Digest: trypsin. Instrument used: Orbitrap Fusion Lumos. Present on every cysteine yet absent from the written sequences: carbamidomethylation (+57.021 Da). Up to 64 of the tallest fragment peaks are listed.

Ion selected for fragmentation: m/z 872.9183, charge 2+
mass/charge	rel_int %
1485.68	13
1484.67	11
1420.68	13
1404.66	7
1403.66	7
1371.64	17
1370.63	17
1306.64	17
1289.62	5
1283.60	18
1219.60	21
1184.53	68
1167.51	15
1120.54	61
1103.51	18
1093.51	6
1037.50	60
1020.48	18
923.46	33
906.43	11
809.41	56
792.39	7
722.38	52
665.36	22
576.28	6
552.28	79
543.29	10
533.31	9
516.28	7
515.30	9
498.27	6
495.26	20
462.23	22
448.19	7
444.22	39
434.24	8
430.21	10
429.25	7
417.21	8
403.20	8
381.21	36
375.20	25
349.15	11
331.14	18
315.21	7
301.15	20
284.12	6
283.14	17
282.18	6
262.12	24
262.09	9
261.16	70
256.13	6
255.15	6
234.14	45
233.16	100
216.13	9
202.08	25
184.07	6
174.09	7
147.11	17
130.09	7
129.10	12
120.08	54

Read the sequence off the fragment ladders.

The precursor m/z of 872.9183 at charge 2+ translates to a neutral mass of 1743.822 Da.

y series, read from the C-terminus, starting from water plus a proton (19.018):
y1 147.11: +128.09 = K
y2 234.14: +87.03 = S
y3 381.21: +147.07 = F
y4 495.26: +114.05 = N
y5 552.28: +57.02 = G
y6 665.36: +113.08 = L/I
y7 722.38: +57.02 = G
y8 809.41: +87.03 = S
y9 923.46: +114.05 = N
y10 1037.50: +114.04 = N
y11 1184.53: +147.03 = M(+15.99)
y12 1283.60: +99.07 = V
y13 1370.63: +87.03 = S
y14 1484.67: +114.04 = N
Whole peptide (MH+) minus the last y ion: 260.16 = possibly F + L/I

Here is the b series, read from the N-terminus and starting from a proton (1.007):
b2 261.16: +260.15 = possibly F + L/I
b3 375.20: +114.04 = N
b4 462.23: +87.03 = S

So far the sequence reads [260.15 Da]NSVM[Oxidation]NNSGLGNFSK, with masses in place of the unread parts. I and L are not distinguished.

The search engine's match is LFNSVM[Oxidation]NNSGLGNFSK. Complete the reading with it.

260.15 = LF (calculated 260.152)
The peptide's calculated mass is 1743.825 Da.

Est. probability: 99%
Annotation:
mz,ion
147.11,y1
234.14,y2
381.21,y3
495.26,y4
552.28,y5
665.36,y6
722.38,y7
809.41,y8
923.46,y9
1037.50,y10
1184.53,y11
1283.60,y12
1370.63,y13
1484.67,y14
261.16,b2
375.20,b3
462.23,b4
129.10,y1-H2O
130.09,y1-NH3
216.13,y2-H2O
792.39,y8-NH3
906.43,y9-NH3
1020.48,y10-NH3
1120.54,y11-CH4SO
1167.51,y11-NH3
1219.60,y12-CH4SO
1306.64,y13-CH4SO
1420.68,y14-CH4SO
444.22,b4-H2O
543.29,b5-H2O
233.16,a2
434.24,a4
174.09,int NS-CO
184.07,int NS-H2O
202.08,int NS
262.09,int M[Oxidation]N
262.12,int FN
283.14,int NSV-H2O
301.15,int NSV
331.14,int FNS-H2O
349.15,int FNS
448.19,int NSVM[Oxidation]
120.08,Imm-F
1371.64,y13 13C
1485.68,y14 13C